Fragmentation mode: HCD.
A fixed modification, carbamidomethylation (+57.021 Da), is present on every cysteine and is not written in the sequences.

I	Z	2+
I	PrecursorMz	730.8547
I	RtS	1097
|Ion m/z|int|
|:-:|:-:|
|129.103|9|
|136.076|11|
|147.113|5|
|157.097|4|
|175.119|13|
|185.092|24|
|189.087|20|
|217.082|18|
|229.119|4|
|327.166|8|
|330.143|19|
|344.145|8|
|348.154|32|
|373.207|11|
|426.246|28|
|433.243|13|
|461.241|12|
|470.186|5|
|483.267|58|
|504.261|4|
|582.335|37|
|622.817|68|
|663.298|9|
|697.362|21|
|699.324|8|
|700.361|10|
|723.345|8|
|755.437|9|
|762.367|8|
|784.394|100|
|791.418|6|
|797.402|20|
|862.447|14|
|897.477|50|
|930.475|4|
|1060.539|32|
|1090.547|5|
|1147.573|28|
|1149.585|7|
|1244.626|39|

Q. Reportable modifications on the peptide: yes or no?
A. Nope.

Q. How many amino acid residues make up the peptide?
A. A total of 14 residues.

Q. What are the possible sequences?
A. SEPSYISDVGPPGR
Posterior probability: 99%

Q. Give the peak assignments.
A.
ion	m/z
internal VG-CO	129.103
Imm-Y	136.076
internal VG	157.097
y1	175.119
internal PS	185.092
a2	189.087
b2	217.082
internal PSY-H2O	330.143
internal PSY	348.154
y4	426.246
internal PSYI	461.241
y5	483.267
y6	582.335
y12^2	622.817
internal PSYISD	663.298
y7	697.362
y8	784.394
y9	897.477
y10	1060.539
y11	1147.573
y12	1244.626

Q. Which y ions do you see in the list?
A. y1, y4, y5, y6, y7, y8, y9, y10, y11 and y12.

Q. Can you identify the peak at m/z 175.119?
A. The ion observed at m/z 175.119 is y1. It represents the last residue (R), charge 1+.

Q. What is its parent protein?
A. Nuclear pore complex protein Nup93 (NUP93, Q8N1F7), residues 162 to 175.